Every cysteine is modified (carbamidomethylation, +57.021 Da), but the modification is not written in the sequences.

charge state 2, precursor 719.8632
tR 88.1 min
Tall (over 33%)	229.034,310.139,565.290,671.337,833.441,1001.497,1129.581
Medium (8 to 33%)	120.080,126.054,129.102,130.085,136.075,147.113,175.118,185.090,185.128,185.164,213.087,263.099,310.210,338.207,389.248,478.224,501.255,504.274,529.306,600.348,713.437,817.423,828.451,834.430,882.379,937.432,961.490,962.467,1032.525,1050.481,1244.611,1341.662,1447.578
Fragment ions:
175.118,y1
389.248,y3
504.274,y4
833.441,y7
961.490,y8
1032.525,y9
1129.581,y10
565.290,y10++
1244.611,y11
1341.662,y12
671.337,y12++
310.139,b3
478.224,b5
1050.481,b10
185.090,internal PD-CO
213.087,internal PD
Call: PPDPAQLSEDITR - 0.99
Chemical formula: C61H99N17O23
Bond coverage: 9 of 12
Species: Homo sapiens
Precursor neutral mass: 1437.712 Da
Cleavage: one end was not made by the enzyme

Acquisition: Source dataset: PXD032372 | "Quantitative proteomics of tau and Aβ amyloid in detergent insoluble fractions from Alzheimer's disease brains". The specimen is from Homo sapiens. Sample details: material: frontal cortex; clinical group: Alzheimer's disease. Protease: trypsin. The fragmentation method was HCD, and the measurements were made on Orbitrap Eclipse.